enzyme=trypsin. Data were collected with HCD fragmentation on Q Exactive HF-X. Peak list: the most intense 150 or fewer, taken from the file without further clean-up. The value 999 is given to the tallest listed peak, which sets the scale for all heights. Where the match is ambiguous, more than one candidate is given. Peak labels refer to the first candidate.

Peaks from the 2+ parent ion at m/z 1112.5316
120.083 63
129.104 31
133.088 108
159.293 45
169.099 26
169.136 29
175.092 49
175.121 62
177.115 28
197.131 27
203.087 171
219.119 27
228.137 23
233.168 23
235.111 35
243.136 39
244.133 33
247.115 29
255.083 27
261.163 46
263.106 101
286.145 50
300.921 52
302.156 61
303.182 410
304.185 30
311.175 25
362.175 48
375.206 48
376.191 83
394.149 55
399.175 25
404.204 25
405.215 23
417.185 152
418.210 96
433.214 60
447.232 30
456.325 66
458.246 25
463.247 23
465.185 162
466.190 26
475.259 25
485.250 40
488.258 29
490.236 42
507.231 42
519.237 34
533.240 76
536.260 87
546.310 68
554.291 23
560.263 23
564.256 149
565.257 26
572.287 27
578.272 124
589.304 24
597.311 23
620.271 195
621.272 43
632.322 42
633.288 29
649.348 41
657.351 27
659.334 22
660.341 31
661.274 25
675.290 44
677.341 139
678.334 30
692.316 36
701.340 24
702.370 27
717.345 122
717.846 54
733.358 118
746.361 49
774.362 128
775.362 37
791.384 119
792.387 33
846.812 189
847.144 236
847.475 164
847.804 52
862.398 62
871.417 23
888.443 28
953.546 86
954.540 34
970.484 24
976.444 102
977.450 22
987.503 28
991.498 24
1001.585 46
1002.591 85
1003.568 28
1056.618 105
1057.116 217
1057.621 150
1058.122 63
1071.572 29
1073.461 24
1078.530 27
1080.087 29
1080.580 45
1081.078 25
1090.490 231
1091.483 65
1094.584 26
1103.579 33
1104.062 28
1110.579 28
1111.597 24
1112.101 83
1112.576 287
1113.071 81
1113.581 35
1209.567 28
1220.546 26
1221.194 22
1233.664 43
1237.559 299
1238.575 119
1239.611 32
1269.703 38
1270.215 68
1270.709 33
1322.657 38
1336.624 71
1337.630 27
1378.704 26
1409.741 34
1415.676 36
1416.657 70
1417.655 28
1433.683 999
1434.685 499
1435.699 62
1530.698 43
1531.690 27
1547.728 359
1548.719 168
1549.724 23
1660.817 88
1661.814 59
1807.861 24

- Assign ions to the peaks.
  y1 +R at 175.121, y2 +Q at 303.182, y3 +D at 418.210, y4 +D at 533.240, y5 +S at 620.271, y6 +L at 733.358, y7 +E at 862.398, y8 +N at 976.444, y9 +N at 1090.490, y10 +F at 1237.559, y11 +V at 1336.624, y12 +P at 1433.683, y12²⁺ at 717.345, y13 +N at 1547.728, y13²⁺ at 774.362, y14 +L at 1660.817, b2 +MA at 203.087, b3 +V at 302.156, b4 +D at 417.185, b5 +F at 564.256, b6 +L at 677.341, b7 +N at 791.384, b8 +P at 888.443, b9 +V at 987.503, y9-NH3 at 1073.461, y12-H2O at 1415.676, y12-NH3 at 1416.657, y13-NH3 at 1530.698, b4-H2O at 399.175, b6-H2O at 659.334, b8-NH3 at 871.417, b9-NH3 at 970.484, a2 at 175.092, a5 at 536.260, a6 at 649.348, internal-PV-CO at 169.136, internal-PV at 197.131, internal-LN at 228.137, internal-FL-CO at 233.168, internal-DF-CO at 235.111, internal-EL at 243.136, internal-FL at 261.163, internal-DF at 263.106, internal-AVD at 286.145, internal-NPV at 311.175, internal-VDF at 362.175, internal-FLN at 375.206, internal-DFL at 376.191, internal-AVDF at 433.214, internal-NPVF at 458.246, internal-VDFL at 475.259, internal-DFLN at 490.236, internal-PVFNN at 572.287, imm. F at 120.083, y2 M+1 at 304.185, b5 M+1 at 565.257, y5 M+1 at 621.272, y12²⁺ M+1 at 717.846, b7 M+1 at 792.387, y8 M+1 at 977.450, y11 M+1 at 1337.630, y12-NH3 M+1 at 1417.655, y12 M+1 at 1434.685, y12 M+2 at 1435.699, y13-NH3 M+1 at 1531.690, y13 M+1 at 1548.719, y13 M+2 at 1549.724, y14 M+1 at 1661.814

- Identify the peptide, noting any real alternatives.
  MAVDFLNPVFNNELSDDQR (prob. 99%)

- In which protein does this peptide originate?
  Glucose-6-phosphate isomerase (pgi, A0A9Q3XVR7, Leuconostoc gasicomitatum), residues 90 to 108.